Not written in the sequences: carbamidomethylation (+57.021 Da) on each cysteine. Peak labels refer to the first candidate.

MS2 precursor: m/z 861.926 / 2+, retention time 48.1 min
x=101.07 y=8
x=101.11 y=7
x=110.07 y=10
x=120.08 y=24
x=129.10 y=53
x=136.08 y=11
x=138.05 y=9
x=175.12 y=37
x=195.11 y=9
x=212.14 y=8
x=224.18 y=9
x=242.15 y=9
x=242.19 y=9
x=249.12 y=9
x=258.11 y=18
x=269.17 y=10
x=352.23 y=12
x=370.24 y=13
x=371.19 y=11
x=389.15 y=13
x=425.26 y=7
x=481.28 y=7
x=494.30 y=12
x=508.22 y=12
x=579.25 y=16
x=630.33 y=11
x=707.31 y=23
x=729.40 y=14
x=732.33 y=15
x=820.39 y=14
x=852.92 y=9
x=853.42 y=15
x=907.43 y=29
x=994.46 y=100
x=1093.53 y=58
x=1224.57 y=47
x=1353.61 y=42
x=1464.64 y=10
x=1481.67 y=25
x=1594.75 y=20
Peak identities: 175.12: y1 +R, 508.22: y4 +SMD, 579.25: y5 +A, 707.31: y6 +Q, 820.39: y7 +I, 907.43: y8 +S, 994.46: y9 +S, 1093.53: y10 +V, 1224.57: y11 +M, 1353.61: y12 +E, 1481.67: y13 +Q, 1594.75: y14 +L, 242.19: b2 +KL, 370.24: b3 +Q, 630.33: b5 +EM, 729.40: b6 +V, 1464.64: y13-NH3, 732.33: y13-H2O++, 224.18: b2-H2O, 352.23: b3-H2O, 481.28: b4-H2O, 101.11: a1, 852.92: precursor-H2O++, 853.42: precursor-NH3++, 242.15: int(LQ), 258.11: int(QE), 371.19: int(LQE), 389.15: int(QEM), 101.07: imm Q
Potential peptides:
1. KLQEMVSSIQASMDR - 99%
Theoretical neutral mass: 1721.8440 Da; Share of listed intensity explained: 79%

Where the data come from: The sample under study is from Homo sapiens. Sample details: strain: HEK293; material: cells; extract: total proteome; method: SILAC labelling; fraction: 11. Digestion: trypsin. Fragmentation was carried out by HCD.